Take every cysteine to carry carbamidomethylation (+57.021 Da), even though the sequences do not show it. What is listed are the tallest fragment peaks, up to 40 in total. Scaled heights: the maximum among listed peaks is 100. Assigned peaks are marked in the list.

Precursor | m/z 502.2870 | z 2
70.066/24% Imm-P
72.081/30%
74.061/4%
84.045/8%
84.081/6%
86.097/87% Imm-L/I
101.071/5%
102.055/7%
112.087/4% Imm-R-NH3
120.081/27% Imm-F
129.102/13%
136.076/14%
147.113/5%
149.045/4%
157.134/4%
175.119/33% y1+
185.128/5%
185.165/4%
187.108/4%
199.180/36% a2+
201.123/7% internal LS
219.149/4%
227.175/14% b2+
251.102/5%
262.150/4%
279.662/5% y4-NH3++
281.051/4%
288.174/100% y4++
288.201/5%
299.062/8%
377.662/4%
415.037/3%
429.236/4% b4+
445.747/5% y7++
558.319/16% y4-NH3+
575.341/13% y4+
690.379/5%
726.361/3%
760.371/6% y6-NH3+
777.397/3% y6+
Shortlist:
#1 LLSDPFRR (near certain)
Formula: C45H74N14O12; Precursor mass error: -1.6 ppm; Cleavages seen: 4 of 7; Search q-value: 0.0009; Residues whose order the peaks leave open: S3-D4, P5-R7

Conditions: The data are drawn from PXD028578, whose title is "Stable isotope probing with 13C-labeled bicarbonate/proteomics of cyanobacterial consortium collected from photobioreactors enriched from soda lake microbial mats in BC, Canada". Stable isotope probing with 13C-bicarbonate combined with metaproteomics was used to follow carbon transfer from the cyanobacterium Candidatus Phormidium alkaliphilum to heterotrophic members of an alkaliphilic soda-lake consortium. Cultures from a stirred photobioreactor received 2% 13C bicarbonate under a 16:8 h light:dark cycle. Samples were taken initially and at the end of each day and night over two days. Sample conditions: organism: cyanobacterial consortium (Candidatus Phormidium alkaliphilum with heterotrophic bacteria); material: cell pellet; treatment: 13C-bicarbonate (2% 13C); setting: stirred photobioreactor, 16:8 h light:dark. Protein cleavage by trypsin. For these measurements the instrument was Q Exactive and fragmentation was done by HCD.